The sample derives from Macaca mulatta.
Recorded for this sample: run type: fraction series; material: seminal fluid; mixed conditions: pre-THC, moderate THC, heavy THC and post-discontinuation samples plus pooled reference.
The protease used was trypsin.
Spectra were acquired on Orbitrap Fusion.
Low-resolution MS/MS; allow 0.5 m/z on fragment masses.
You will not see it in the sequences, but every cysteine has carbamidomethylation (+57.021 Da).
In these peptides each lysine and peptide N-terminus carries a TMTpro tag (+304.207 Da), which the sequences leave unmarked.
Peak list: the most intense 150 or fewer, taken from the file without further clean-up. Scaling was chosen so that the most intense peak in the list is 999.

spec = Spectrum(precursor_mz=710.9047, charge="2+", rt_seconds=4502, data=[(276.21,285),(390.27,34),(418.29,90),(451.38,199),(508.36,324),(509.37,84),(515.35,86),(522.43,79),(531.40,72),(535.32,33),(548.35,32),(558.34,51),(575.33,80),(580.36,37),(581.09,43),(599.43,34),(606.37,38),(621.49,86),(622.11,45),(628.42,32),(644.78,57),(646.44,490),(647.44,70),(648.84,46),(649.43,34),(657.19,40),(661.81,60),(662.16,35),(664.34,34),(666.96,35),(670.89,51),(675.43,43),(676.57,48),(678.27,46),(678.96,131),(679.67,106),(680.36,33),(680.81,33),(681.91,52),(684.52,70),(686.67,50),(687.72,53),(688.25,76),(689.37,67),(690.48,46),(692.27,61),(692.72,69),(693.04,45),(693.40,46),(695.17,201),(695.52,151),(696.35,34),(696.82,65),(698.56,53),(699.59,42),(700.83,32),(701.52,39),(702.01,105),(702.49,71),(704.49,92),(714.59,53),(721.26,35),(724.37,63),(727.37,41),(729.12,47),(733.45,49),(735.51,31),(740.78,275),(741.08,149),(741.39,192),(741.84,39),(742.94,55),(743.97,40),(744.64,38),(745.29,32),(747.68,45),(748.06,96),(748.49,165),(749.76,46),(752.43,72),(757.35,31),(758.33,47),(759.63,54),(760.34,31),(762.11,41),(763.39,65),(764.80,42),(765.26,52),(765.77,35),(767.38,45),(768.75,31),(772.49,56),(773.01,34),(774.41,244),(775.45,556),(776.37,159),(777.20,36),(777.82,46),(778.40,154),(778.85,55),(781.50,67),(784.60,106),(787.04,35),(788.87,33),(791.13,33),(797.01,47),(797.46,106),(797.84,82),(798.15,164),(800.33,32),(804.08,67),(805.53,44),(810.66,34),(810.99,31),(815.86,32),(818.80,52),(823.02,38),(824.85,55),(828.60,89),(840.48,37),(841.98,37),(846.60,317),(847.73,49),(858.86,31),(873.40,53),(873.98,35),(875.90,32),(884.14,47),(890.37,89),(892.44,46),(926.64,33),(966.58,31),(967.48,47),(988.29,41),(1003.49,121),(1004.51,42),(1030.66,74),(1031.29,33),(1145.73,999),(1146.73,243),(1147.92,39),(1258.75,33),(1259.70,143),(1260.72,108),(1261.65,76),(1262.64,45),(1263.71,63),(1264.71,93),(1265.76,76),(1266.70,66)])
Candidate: LLDSLPSDTR 99%
Modifications: only the fixed ones
Chemical formula: C55[13C]7H106N14[15N]2O21
Calculated monoisotopic mass: 1419.7894 Da
Backbone bonds with an ion: 7 of 9
Measured neutral mass: 1419.795 Da
Residues the ladder does not order: P6-S7, T9-R10
Labelled peaks:
- y2, 276.21
- b1, 418.29
- b2, 531.40
- y5, 575.33
- b3-H2O, 628.42
- b3, 646.44
- b3 iso1, 647.44
- parent-H2O²⁺, 702.01
- b4, 733.45
- y7, 775.45
- y7 iso1, 776.37
- b5-H2O, 828.60
- b5, 846.60
- b5 iso1, 847.73
- y8-NH3, 873.40
- y8, 890.37
- y9, 1003.49
- y9 iso1, 1004.51
- b7, 1030.66
- b8, 1145.73
- b8 iso1, 1146.73